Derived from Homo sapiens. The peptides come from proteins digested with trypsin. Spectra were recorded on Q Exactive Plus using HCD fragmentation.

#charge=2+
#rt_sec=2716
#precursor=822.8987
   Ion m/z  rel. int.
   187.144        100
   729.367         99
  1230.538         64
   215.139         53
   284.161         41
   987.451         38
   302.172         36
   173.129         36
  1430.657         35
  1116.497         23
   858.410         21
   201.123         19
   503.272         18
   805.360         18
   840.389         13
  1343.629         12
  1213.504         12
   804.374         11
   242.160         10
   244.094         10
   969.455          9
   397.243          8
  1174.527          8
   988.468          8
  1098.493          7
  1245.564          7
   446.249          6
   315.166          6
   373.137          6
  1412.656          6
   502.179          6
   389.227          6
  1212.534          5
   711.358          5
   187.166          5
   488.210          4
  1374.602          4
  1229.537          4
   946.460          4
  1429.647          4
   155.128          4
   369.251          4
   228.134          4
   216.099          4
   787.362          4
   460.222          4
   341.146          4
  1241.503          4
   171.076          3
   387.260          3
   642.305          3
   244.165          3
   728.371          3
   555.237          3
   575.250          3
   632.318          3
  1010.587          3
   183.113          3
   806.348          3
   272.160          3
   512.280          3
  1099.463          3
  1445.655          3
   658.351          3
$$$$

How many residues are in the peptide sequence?
The peptide has 15 residues.

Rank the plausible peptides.
TLSINEEEPEGGFSK(+8.01), 0.99

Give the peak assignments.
{"155.128": "y1", "242.160": "y2", "389.227": "y3", "446.249": "y4", "503.272": "y5", "632.318": "y6", "729.367": "y7", "858.410": "y8", "987.451": "y9", "1116.497": "y10", "1230.538": "y11", "1343.629": "y12", "1430.657": "y13", "215.139": "b2", "302.172": "b3", "711.358": "y7-18", "1098.493": "y10-18", "1099.463": "y10-17", "1212.534": "y11-18", "1213.504": "y11-17", "1412.656": "y13-18", "284.161": "b3-18", "397.243": "b4-18", "187.144": "a2", "173.129": "internal-LS-28", "183.113": "internal-LS-18", "201.123": "internal-LS", "216.099": "internal-NE-28", "228.134": "internal-IN", "244.094": "internal-NE", "315.166": "internal-SIN", "341.146": "internal-PEGG", "373.137": "internal-NEE", "502.179": "internal-NEEE", "575.250": "internal-PEGGFS"}

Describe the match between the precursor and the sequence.
Against the calculated m/z of 822.8958, the error is +3.6 ppm.

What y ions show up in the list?
y1, y2, y3, y4, y5, y6, y7, y8, y9, y10, y11, y12 and y13.

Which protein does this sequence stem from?
Liprin-beta-2 (PPFIBP2, Q8ND30), residues 327 to 341.